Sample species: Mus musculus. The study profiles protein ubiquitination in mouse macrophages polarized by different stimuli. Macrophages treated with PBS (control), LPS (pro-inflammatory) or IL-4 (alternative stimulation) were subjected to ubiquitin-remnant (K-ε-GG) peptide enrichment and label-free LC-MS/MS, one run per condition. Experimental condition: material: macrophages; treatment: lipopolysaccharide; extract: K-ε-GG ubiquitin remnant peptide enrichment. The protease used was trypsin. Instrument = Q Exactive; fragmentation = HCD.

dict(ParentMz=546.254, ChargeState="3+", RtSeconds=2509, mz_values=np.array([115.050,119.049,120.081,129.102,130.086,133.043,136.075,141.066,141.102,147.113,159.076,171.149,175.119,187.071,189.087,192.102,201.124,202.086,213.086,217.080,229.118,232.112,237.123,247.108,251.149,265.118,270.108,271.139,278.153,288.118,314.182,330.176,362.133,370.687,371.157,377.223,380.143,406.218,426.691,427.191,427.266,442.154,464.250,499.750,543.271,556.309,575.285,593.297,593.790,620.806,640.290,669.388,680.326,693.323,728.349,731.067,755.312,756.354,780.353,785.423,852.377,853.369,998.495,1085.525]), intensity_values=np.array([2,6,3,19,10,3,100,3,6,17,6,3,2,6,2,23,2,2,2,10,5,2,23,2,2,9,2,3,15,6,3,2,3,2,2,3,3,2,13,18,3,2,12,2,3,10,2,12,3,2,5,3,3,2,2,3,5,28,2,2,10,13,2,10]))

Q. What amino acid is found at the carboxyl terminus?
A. Lysine [K].

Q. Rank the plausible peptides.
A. YTDATSK(+114.04)YESVMK
Confidence: 99%

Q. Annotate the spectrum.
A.
136.075 → imm. Y
756.354 → y6
237.123 → a2
129.102 → y1-H2O
147.113 → y1
278.153 → y2
464.250 → y4
593.297 → y5
130.086 → y1-NH3
1085.525 → y8
217.080 → internal TD
265.118 → b2
288.118 → internal TDA
159.076 → internal DA-CO
187.071 → internal DA
593.790 → y9^2
362.133 → b3-H2O
377.223 → y3
543.271 → y8^2
380.143 → b3
499.750 → y7^2
998.495 → y7
189.087 → internal TS
575.285 → y5-H2O
620.806 → y10-NH3^2
270.108 → internal TDA-H2O
728.349 → y12-H2O^2
247.108 → b2-H2O
330.176 → internal SK(+114.04)

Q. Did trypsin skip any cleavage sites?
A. No missed cleavages.